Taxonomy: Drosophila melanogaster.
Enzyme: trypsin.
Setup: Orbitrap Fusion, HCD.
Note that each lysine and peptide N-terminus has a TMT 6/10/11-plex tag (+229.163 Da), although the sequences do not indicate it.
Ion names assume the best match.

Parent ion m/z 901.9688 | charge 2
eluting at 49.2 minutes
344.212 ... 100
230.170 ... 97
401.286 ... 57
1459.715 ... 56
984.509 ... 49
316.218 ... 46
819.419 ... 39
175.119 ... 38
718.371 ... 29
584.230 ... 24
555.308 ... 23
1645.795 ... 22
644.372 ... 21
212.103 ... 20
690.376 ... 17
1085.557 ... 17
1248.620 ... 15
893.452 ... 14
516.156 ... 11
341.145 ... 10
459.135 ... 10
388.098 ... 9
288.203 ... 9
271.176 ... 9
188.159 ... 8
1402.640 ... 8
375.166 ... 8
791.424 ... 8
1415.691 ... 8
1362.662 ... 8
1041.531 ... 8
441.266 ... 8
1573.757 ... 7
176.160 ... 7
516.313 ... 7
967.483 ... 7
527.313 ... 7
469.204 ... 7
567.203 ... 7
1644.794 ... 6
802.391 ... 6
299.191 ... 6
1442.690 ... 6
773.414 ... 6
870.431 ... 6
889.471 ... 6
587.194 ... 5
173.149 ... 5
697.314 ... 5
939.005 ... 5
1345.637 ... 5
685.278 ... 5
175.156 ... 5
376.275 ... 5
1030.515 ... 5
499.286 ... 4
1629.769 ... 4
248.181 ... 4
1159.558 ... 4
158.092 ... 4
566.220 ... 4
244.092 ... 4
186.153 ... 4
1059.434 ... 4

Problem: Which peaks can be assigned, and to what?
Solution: 344.212 [b1], 230.170 [cleaved tag], 401.286 [y3], 1459.715 [y12], 984.509 [y8], 316.218 [a1], 819.419 [b5], 175.119 [y1], 718.371 [b4], 584.230 [PNEQD internal], 555.308 [b3], 644.372 [y5], 212.103 [PN internal], 690.376 [a4], 1085.557 [y9], 1248.620 [y10], 893.452 [precursor-NH3^2+], 341.145 [PNE internal], 288.203 [y2], 271.176 [y2-NH3], 1402.640 [b10], 375.166 [PNY internal], 791.424 [a5], 1362.662 [y11], 441.266 [b2], 516.313 [y4], 967.483 [y8-NH3], 527.313 [a3], 469.204 [PNEQ internal], 802.391 [b5-NH3], 1442.690 [y12-NH3], 773.414 [y6], 870.431 [y7-NH3], 697.314 [PNEQDI internal], 1345.637 [y11-NH3], 1030.515 [b7], 499.286 [y4-NH3], 1159.558 [b8], 158.092 [y1-NH3], 244.092 [NE internal]

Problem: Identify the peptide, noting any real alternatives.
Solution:
- NPNYTPNEQDILR [99%]

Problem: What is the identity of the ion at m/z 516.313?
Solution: mz=516.313; ion=y4; description=the last 4 residues (DILR), charge 1+

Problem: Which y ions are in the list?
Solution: y1, y2, y3, y4, y5, y6, y8, y9, y10, y11 and y12.

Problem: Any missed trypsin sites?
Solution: No site was missed.